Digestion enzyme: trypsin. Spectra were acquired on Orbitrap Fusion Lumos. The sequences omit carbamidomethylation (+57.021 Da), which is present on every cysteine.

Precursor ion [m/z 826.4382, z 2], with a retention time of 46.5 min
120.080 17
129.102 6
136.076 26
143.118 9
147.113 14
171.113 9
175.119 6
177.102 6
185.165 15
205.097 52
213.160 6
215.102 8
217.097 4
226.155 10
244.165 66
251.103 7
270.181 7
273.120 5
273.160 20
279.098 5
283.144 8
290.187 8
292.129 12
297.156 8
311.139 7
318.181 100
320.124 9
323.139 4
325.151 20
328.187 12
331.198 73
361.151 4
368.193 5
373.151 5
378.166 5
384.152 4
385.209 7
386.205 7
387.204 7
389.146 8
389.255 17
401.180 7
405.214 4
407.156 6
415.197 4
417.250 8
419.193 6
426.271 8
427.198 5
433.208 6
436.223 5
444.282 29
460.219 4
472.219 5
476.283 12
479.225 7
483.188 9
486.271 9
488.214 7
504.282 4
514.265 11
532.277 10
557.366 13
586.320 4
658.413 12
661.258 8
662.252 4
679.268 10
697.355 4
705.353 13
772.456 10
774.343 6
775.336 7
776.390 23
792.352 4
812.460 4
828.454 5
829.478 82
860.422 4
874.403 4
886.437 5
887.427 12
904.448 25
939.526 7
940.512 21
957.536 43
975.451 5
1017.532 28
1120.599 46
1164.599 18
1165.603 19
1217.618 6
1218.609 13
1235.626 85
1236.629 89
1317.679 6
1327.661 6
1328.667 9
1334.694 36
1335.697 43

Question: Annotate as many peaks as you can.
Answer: imm. F (120.080); y(1)-H2O (129.102); imm. Y (136.076); internal GI-CO (143.118); y(1) (147.113); internal GI (171.113); a(2) (177.102); internal IV-CO (185.165); b(2) (205.097); internal IV (213.160); internal VD (215.102); y(2)-H2O (226.155); y(2) (244.165); internal DY-CO (251.103); internal GIV (270.181); internal GNT (273.120); internal DY (279.098); a(3) (290.187); internal YQ (292.129); b(3) (318.181); internal IVD (328.187); y(3) (331.198); internal VDY (378.166); internal GIVD (385.209); internal GNTI (386.205); a(4) (389.255); internal QGNT (401.180); internal DYQ (407.156); b(4) (417.250); y(4)-H2O (426.271); y(4) (444.282); a(5) (504.282); b(5)-H2O (514.265); b(5) (532.277); y(5) (557.366); y(6) (658.413); y(7) (772.456); y(8) (829.478); y(9)-H2O (939.526); y(9)-NH3 (940.512); y(9) (957.536); y(10) (1120.599); y(11)-H2O (1217.618); y(11)-NH3 (1218.609); y(11) (1235.626); y(11) iso1 (1236.629); y(12)-NH3 (1317.679); y(12) (1334.694); y(12) iso1 (1335.697)

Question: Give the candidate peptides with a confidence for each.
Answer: {"FGIVDYQGNTILSPK": "almost certain, 99%"}

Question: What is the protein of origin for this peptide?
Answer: WG repeat-containing protein (CLI71_10025, A0A1P8JKW7), residues 133 to 147; it is shared, with other genes numbering 5.

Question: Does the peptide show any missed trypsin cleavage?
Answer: No missed sites.

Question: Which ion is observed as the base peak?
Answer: m/z 318.181 represents b(3), namely the first 3 residues (FGI), charge 1+.